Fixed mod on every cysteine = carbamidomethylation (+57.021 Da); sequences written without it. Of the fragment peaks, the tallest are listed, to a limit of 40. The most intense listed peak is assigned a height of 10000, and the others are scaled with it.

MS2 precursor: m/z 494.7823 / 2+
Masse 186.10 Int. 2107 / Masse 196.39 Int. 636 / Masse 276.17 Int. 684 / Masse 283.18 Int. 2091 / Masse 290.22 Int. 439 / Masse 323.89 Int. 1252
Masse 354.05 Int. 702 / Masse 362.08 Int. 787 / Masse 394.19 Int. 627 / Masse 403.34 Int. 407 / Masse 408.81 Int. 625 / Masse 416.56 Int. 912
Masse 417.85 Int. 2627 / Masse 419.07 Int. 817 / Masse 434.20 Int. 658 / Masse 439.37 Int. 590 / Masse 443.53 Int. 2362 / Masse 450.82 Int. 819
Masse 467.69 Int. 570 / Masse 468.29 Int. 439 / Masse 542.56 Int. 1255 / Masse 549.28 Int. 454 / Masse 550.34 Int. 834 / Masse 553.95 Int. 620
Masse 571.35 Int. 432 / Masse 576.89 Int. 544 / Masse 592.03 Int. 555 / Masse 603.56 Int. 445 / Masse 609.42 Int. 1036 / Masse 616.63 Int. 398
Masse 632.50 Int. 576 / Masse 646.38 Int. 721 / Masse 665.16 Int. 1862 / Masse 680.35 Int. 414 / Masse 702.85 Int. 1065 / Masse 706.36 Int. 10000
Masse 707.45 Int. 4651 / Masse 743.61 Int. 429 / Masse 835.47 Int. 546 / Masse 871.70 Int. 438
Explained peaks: 276.17 y2, 439.37 y3, 609.42 y5, 706.36 y6, 417.85 y7^2, 283.18 b3, 550.34 b6, 707.45 y6 13C
ID: PGKPGIYTR 99%
Modifications: none | Elemental formula: C45H73N13O12 | Theoretical neutral mass: 987.5502 Da | Share of listed intensity explained: 47% | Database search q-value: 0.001 | Protein: Apolipoprotein B-100 (APOB, P04114) | Organism: Homo sapiens | Precursor neutral mass: 987.550 Da | Order not fixed by the main ion series: P1-G2, G5-I6, T8-R9

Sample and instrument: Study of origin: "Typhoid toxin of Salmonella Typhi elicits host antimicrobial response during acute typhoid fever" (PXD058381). Sampled organism(s): Homo sapiens. Sample details: material: blood plasma, immunodepleted of 14 abundant proteins. The proteins had been digested by trypsin. These are CID spectra acquired on LTQ Orbitrap Elite. Low-resolution MS/MS; allow 0.5 m/z on fragment masses.